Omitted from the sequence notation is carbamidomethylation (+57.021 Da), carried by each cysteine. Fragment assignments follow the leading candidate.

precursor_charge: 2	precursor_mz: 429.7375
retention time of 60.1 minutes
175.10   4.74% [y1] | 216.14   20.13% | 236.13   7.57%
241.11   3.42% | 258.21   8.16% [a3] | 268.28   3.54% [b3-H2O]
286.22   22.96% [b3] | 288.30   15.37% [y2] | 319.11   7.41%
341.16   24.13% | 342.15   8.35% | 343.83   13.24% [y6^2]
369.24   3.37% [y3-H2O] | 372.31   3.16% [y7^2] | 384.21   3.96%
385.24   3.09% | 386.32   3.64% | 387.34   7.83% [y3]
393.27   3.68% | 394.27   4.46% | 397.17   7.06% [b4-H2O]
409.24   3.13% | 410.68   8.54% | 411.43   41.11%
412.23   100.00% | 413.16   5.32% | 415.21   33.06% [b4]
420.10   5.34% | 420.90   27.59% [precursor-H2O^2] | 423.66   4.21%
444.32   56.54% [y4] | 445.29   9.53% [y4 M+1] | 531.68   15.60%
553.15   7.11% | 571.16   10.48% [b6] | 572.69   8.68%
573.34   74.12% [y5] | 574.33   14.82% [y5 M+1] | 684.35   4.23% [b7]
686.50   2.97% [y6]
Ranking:
#1 DGLEGVLR: high, 99%
Elemental formula: C36H63N11O13
Theoretical neutral mass: 857.4607 Da
Error: -0.3 ppm
Explained intensity: 53%
Cleavages seen: 7 of 7
Protein: Chemotaxis response regulator (BB_0570, O51517)
Position in protein: 34-41
Precursor neutral mass: 857.460 Da

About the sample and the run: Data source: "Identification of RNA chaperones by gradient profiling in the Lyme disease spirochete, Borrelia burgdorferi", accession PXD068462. Material from Borreliella burgdorferi was analysed. Digestion protease: trypsin. Spectra were recorded on LTQ Orbitrap Velos using CID fragmentation. Fragment m/z values are accurate only to about 0.5.